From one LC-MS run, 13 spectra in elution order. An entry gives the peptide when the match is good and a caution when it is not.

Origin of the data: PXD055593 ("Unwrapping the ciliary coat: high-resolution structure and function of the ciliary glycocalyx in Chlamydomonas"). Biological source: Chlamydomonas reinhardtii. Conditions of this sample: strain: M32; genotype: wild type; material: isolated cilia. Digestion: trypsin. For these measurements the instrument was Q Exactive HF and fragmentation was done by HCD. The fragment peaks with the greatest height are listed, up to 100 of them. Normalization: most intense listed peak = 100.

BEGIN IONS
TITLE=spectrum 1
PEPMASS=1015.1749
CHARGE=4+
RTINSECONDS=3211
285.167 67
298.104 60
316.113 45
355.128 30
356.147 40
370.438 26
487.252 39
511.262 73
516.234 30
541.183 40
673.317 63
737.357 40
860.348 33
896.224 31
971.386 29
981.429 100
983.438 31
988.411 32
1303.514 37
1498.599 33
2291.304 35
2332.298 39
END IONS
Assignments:
b9+: 981.429
b5+: 511.262
b3+: 285.167
y7+: 673.317
int EEG-H2O: 298.104
int EEG: 316.113
b7+: 737.357
int EPE: 356.147
y5+: 487.252
y13+: 1303.514
y10+: 988.411
int EEEK: 516.234
y10-NH3+: 971.386
Best hit: AGRPEPEEDEEEEKEEEKEEPEEGEEGEEGEGGEPK as its M+1 isotope
Confidence: 60%
Precursor neutral mass: 4056.670 Da (M+1 peak)

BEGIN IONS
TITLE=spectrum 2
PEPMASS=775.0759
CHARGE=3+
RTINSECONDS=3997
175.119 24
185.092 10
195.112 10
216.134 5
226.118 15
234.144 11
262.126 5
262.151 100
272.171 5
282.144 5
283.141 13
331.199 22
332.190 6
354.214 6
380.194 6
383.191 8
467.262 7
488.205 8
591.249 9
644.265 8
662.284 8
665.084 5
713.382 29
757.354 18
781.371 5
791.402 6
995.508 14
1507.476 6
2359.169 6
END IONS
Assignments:
y7+: 713.382
y3+: 331.199
y10+: 995.508
int PGQ: 283.141
y2+: 234.144
b2+: 195.112
int PPST: 383.191
int PGQP: 380.194
int PQK: 354.214
int PPS: 282.144
y2-H2O+: 216.134
Best hit: PPPPSNVAQSPQKPGQPPSTPSK
Confidence: 60%
Precursor neutral mass: 2322.206 Da

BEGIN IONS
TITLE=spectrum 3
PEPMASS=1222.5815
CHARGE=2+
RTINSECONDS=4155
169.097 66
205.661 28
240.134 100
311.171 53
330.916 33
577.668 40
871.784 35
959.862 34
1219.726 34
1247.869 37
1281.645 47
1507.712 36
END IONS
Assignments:
b3+: 240.134
b2+: 169.097
b4+: 311.171
Best hit: PAAAAEPEAEPEPAPKEEDEPAAK
Confidence: 60%
Precursor neutral mass: 2443.148 Da

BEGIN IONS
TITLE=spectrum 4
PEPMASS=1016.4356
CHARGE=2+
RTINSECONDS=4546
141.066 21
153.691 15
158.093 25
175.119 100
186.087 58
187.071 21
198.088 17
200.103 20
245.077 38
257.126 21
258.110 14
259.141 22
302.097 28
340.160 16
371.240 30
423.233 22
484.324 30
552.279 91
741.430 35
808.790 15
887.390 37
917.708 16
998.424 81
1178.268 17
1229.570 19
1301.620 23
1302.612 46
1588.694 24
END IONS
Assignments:
y1+: 175.119
b3+: 186.087
y7+: 741.430
y3+: 371.240
y4+: 484.324
int GED: 302.097
a3+: 158.093
b4+: 257.126
int GAA: 200.103
y11+: 1229.570
int AGE: 258.110
Best hit: GGAAGEDEDEDEDAGELPVR as its M+1 isotope
Confidence: 90%
Modified residues: none; Elemental formula: C80H123N23O39; Protein match: Cilia- and flagella-associated protein 74 (CFAP74, D4P3R7); Precursor neutral mass: 2030.857 Da (M+1 peak); Order taken from the database: G1-A3, G5-D9, E10-D13, A14-E16, P18-V19

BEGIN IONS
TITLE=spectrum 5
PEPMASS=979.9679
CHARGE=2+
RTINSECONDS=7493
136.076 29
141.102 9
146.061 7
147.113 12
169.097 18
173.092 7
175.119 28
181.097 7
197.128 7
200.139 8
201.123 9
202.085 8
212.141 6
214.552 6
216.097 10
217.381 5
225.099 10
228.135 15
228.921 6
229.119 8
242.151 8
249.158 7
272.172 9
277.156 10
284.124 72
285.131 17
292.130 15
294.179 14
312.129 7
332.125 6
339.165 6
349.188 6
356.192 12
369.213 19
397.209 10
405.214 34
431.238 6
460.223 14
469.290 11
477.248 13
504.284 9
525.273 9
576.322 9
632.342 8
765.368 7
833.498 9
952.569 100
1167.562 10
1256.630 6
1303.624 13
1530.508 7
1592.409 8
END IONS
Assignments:
b3+: 284.124
a4+: 369.213
b2+: 169.097
y2+: 294.179
y12+: 1303.624
y1+: 147.113
b4+: 397.209
y2-NH3+: 277.156
a2+: 141.102
b5+: 525.273
int SSH: 312.129
y3+: 431.238
Best hit: PADIQMHSFANAASSHFK
Confidence: 90%
Modified residues: none; Elemental formula: C86H127N25O26S; Protein match: Calponin-homology (CH) domain-containing protein (CHLRE_10g418150v5, A0A2K3D8Z6); Precursor neutral mass: 1957.921 Da; Order taken from the database: P1-A2, H7-S15

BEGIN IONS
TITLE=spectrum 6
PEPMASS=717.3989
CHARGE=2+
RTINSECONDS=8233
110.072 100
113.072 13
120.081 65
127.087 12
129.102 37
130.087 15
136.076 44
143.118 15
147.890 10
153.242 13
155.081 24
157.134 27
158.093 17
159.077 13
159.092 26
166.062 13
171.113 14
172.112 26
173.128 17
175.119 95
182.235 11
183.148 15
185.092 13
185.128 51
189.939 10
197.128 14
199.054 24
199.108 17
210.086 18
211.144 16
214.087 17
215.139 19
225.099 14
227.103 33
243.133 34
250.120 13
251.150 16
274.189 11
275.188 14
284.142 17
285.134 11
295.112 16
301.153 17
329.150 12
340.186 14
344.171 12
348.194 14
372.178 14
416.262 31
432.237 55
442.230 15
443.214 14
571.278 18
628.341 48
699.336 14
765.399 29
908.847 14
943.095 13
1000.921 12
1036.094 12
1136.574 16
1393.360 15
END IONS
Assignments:
immonium H: 110.072
y1+: 175.119
b2+: 185.128
y5+: 628.341
y3+: 416.262
y6+: 765.399
a2+: 157.134
y1-NH3+: 158.093
y9+: 1136.574
int LEE: 372.178
int ALEE: 443.214
Best hit: IALEEIHPDQLR
Confidence: 99%
Modified residues: none; Elemental formula: C63H104N18O20; Precursor neutral mass: 1432.783 Da; Order taken from the database: I1-A2, E4-I6, P8-D9, Q10-L11

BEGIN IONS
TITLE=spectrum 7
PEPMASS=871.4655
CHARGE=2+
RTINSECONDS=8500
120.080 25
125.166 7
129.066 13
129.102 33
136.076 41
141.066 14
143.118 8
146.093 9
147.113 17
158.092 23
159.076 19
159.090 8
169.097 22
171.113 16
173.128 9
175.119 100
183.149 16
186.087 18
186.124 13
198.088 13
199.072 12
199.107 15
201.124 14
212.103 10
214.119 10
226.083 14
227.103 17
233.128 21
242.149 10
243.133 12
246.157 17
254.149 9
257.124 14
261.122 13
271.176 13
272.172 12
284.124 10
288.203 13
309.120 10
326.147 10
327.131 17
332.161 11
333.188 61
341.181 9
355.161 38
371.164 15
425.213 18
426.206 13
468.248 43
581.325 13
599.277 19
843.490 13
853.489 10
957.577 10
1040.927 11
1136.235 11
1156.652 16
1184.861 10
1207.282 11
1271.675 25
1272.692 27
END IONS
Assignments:
y1+: 175.119
y11+: 1271.675
y1-NH3+: 158.092
y10+: 1156.652
b4+: 371.164
b3+: 257.124
y7+: 843.490
y2-NH3+: 271.176
y2+: 288.203
b2+: 129.066
Best hit: AGQNVDAEIEAEIIIR as its M+1 isotope
Confidence: 99%
Modified residues: none; Elemental formula: C74H125N21O27; Precursor neutral mass: 1740.916 Da (M+1 peak); Order taken from the database: A1-G2, A7-I9, E10-I14

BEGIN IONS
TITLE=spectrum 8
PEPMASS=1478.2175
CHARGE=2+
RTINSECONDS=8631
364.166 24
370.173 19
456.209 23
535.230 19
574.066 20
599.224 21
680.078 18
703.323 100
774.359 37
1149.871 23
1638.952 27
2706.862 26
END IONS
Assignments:
y7+: 703.323
y8+: 774.359
y3+: 364.166
int PGNT: 370.173
y5+: 535.230
Best hit: INSATTTALPGNTVC[Carbamidomethyl]FGFSAVAAPAGNC[Carbamidomethyl]GK as its M+1 isotope
Confidence: 50%
Other possibilities: IN[Deamidated]SATTTALPGNTVC[Carbamidomethyl]FGFSAVAAPAGNC[Carbamidomethyl]GK (5%); INSATTTALPGN[Deamidated]TVC[Carbamidomethyl]FGFSAVAAPAGNC[Carbamidomethyl]GK (5%)
The extra dalton could be deamidation or an isotope peak.
Precursor neutral mass: 2954.420 Da (M+1 peak)

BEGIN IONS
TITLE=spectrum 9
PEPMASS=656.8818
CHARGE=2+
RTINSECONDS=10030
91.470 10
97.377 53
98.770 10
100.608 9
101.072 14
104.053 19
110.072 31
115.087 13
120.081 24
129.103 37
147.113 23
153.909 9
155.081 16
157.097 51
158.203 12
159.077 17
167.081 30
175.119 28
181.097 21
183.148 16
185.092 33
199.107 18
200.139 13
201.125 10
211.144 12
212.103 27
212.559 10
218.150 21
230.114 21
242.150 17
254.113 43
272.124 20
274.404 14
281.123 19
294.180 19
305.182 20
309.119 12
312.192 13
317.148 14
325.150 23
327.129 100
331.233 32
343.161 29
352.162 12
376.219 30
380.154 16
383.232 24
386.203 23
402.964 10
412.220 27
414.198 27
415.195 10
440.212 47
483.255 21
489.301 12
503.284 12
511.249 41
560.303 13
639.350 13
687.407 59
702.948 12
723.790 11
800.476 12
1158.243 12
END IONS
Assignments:
y7+: 687.407
a2+: 157.097
b3-H2O+: 254.113
y1-H2O+: 129.103
b2+: 185.092
y4+: 376.219
b2-H2O+: 167.081
b4+: 343.161
int SAA-H2O: 212.103
b5+: 414.198
int PTIA: 383.232
y1+: 147.113
b4-H2O+: 325.150
a5+: 386.203
y2+: 218.150
int SAA: 230.114
y3+: 305.182
b3+: 272.124
int IPT-H2O: 294.180
int AAV: 242.150
int SSAA: 317.148
int IPT: 312.192
y2-H2O+: 200.139
y5+: 489.301
y2-NH3+: 201.125
Best hit: PSSAAVIPTIASAK
Confidence: 99%
Modified residues: none; Elemental formula: C58H101N15O19; Precursor neutral mass: 1311.749 Da; Order taken from the database: P1-S2, V6-I7, P8-T9

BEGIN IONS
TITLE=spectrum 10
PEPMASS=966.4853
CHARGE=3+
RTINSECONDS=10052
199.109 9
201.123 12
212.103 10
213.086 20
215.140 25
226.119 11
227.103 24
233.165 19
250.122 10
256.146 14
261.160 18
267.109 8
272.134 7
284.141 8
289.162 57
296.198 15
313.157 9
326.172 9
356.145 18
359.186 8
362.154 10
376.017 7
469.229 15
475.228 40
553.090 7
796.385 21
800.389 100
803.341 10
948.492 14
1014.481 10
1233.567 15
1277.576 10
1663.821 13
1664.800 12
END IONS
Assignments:
y7+: 800.389
y2+: 289.162
y4+: 475.228
int PE: 227.103
int PD: 213.086
int PEE: 356.145
int PEEL: 469.229
int PVV: 296.198
b10+: 1233.567
int PW-CO: 256.146
y16+: 1663.821
y9+: 1014.481
int DPL: 326.172
int PE-CO: 199.109
int PW: 284.141
y2-NH3+: 272.134
Best hit: APWPEELLC[Carbamidomethyl]HPDAAPVVVDPLDADNR as its M+1 isotope
Confidence: 60%
Precursor neutral mass: 2896.434 Da (M+1 peak)

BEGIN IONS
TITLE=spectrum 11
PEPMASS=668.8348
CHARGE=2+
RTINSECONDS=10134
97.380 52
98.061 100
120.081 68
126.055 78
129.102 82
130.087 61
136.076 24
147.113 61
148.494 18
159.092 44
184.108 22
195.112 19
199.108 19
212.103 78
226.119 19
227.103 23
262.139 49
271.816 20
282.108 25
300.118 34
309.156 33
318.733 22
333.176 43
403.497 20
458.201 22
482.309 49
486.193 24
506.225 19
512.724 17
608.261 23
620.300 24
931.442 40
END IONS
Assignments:
y1-H2O+: 129.102
y1-NH3+: 130.087
y1+: 147.113
y2+: 262.139
immonium W: 159.092
y3+: 333.176
y8+: 931.442
int PSD: 300.118
int PPN: 309.156
int PSD-H2O: 282.108
y11++: 620.300
b2+: 195.112
Best hit: PPPNPSDWLADK
Confidence: 99%
Modified residues: none; Elemental formula: C61H89N15O19; Protein match: Dynein axonemal heavy chain 7 (CHLRE_05g244250v5, A0A2K3DSC5); Precursor neutral mass: 1335.655 Da; Order taken from the database: P3-N4, P5-L9

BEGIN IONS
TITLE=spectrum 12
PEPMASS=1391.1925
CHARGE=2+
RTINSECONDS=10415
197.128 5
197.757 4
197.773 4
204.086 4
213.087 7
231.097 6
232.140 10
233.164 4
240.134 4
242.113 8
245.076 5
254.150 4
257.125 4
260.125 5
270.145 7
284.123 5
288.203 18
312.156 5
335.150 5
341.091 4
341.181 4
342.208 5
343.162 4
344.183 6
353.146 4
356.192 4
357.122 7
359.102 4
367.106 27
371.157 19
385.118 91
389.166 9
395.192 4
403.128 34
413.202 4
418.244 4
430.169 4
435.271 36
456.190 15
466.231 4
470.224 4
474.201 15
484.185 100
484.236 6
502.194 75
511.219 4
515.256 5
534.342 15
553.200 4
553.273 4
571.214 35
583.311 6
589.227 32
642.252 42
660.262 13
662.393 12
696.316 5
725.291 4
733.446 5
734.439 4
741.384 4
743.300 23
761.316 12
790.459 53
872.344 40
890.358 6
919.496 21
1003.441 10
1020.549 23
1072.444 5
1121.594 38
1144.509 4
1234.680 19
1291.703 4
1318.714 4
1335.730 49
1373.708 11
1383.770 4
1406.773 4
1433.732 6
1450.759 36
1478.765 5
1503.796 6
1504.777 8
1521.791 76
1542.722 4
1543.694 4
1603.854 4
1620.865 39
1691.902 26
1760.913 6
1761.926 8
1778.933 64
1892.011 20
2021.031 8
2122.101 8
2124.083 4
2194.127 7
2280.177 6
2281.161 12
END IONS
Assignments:
b5-H2O+: 484.185
b4-H2O+: 385.118
y14+: 1521.791
b5+: 502.194
y17+: 1778.933
y7+: 790.459
y12+: 1335.730
b7-H2O+: 642.252
b9-H2O+: 872.344
y15+: 1620.865
y10+: 1121.594
y13+: 1450.759
y3+: 435.271
b6-H2O+: 571.214
b4+: 403.128
b6+: 589.227
y16+: 1691.902
b8-H2O+: 743.300
y9+: 1020.549
y8+: 919.496
y18+: 1892.011
y11+: 1234.680
y2+: 288.203
a5+: 474.201
y4+: 534.342
b7+: 660.262
b8+: 761.316
y5+: 662.393
y22+ isotope: 2281.161
b10+: 1003.441
int SATE: 389.166
y14-NH3+: 1504.777
int GTT-H2O: 242.113
y20+: 2122.101
y17-NH3+: 1761.926
int TE-H2O: 213.087
y22+: 2280.177
int TEI: 344.183
b9+: 890.358
int TE: 231.097
y14-H2O+: 1503.796
y13-NH3+: 1433.732
y17-H2O+: 1760.913
y6+: 733.446
int GTT: 260.125
int GAQ: 257.125
y3-NH3+: 418.244
y12-NH3+: 1318.714
y15-NH3+: 1603.854
int GAQV: 356.192
Best hit: C[Pyro-carbamidomethyl]GTTVSATEISAVADTLTTEGAQVFLR
Confidence: 70%
Precursor neutral mass: 2780.370 Da

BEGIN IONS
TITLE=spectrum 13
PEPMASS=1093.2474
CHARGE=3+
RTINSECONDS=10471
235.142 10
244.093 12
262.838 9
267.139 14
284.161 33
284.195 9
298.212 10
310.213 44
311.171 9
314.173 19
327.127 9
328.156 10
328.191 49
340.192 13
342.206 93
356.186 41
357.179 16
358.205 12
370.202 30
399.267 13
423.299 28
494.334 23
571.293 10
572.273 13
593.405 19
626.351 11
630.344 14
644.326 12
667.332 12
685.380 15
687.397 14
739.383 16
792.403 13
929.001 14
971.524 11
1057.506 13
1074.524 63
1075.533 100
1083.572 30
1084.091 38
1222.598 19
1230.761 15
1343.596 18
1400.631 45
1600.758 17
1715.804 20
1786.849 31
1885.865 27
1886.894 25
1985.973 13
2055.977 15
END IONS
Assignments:
y16+: 1400.631
int IPV: 310.213
y20+: 1786.849
y7++: 370.202
int IIPV: 423.299
y21+: 1885.865
int PVLLA: 494.334
y19+: 1715.804
int PVLLAV: 593.405
y15+: 1343.596
y18+: 1600.758
y7+: 739.383
b4+: 357.179
y23+: 2055.977
b7+: 572.273
b8-H2O+: 667.332
int LLA: 298.212
Best hit: DALGSAGIIPVLLAVVADTVGSGGGGGTMGHLAGER as its M+2 isotope
Confidence: 90%
Modified residues: none; Elemental formula: C140H235N41O47S; Protein match: Cilia- and flagella-associated protein 69 ARM repeats domain-containing protein (CHLRE_03g168200v5, A0A2K3DWV9); Precursor neutral mass: 3276.720 Da (M+2 peak); Order taken from the database: D1-G4, S5-G7, I8-L13, A14-V15, T19-V20, S22-M29, G30-R36